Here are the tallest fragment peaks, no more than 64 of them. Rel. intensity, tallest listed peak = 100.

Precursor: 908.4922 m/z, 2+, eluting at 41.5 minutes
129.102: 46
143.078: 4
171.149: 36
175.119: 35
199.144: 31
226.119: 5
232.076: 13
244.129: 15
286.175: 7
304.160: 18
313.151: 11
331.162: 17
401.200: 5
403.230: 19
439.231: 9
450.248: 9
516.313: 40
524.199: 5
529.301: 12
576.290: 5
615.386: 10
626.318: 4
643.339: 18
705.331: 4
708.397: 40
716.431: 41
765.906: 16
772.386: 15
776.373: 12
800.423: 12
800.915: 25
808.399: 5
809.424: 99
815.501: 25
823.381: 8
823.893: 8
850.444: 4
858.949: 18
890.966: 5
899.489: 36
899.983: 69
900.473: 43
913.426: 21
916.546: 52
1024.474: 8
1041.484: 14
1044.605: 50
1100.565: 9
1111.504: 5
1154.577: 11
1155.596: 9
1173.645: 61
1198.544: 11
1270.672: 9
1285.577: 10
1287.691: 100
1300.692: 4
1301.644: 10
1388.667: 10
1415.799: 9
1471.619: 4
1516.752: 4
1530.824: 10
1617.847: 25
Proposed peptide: VVSDKNEQTVTVLVER
Match confidence: 99%
Modified residues: none
Chemical formula: C77H134N22O28
Calculated monoisotopic mass: 1814.9738 Da
Intensity explained: 77%
Backbone bonds with an ion: 15 of 15
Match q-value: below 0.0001
Source protein: Small ribosomal subunit protein uS17 (rpsQ, A1B036)
Position in protein: 10-25
Species: Paracoccus denitrificans
Measured neutral mass: 1814.970 Da
Order not shown by the fragments: none
Ion assignments:
175.12	y1
304.16	y2
403.23	y3
516.31	y4
615.39	y5
716.43	y6
815.50	y7
916.55	y8
1044.61	y9
1173.65	y10
1287.69	y11
1415.80	y12
708.40	y12 2+
1530.82	y13
765.91	y13 2+
1617.85	y14
809.42	y14 2+
858.95	y15 2+
199.14	b2
286.18	b3
401.20	b4
529.30	b5
643.34	b6
772.39	b7
1100.57	b10
1300.69	b12
1270.67	y11-NH3
800.42	y14-H2O 2+
800.92	y14-NH3 2+
850.44	y15-NH3 2+
626.32	b6-NH3
171.15	a2
899.49	precursor-H2O 2+
899.98	precursor-NH3 2+
244.13	int DK
313.15	int SDK-H2O
331.16	int SDK

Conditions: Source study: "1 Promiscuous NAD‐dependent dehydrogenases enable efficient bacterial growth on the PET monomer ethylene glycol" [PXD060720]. The analysed material came from Paracoccus denitrificans SD1. Sample details: material: cells. The proteins had been digested by trypsin. Acquired on Orbitrap Exploris 480 with HCD.